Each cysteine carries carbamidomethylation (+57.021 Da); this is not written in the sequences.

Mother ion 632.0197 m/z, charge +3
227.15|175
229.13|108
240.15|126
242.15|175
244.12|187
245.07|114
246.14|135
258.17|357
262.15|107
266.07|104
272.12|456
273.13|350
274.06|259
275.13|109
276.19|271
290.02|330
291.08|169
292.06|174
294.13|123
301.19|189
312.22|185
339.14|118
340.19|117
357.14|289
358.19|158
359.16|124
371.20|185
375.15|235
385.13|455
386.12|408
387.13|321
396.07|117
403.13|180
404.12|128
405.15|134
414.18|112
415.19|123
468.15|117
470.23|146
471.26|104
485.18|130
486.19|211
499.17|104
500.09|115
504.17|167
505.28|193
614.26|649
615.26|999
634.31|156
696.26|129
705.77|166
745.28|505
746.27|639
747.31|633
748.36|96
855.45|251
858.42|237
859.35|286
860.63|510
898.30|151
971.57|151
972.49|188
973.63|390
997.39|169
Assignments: 898.30 (y8), 997.39 (y9 +V), 705.77 (y13++), 855.45 (y17++), 272.12 (b3 +ALS), 485.18 (b6 +GGV), 244.12 (a3), 499.17 (y9++ or b11++)
Interpretation: ALSGGVIAEVVSDGNHLKK (prob. 90%)
Molecular formula: C82H140N24O27
Monoisotopic mass: 1893.0320 Da
Mass error: +2.8 ppm
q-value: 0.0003
Protein: Putative NADP-dependent oxidoreductase YfmJ (yfmJ, O34812)

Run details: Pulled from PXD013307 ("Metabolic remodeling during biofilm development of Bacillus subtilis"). The sample derives from Bacillus subtilis subsp. subtilis NCIB 3610 = ATCC 6051 = DSM 10. Conditions of this sample: strain: NCIB 3610; material: pellicle biofilm cells; time: 32 h. Enzymatic digestion was performed using trypsin. Ion dissociation was performed by HCD. The fragment scans are low resolution (about ±0.5 m/z).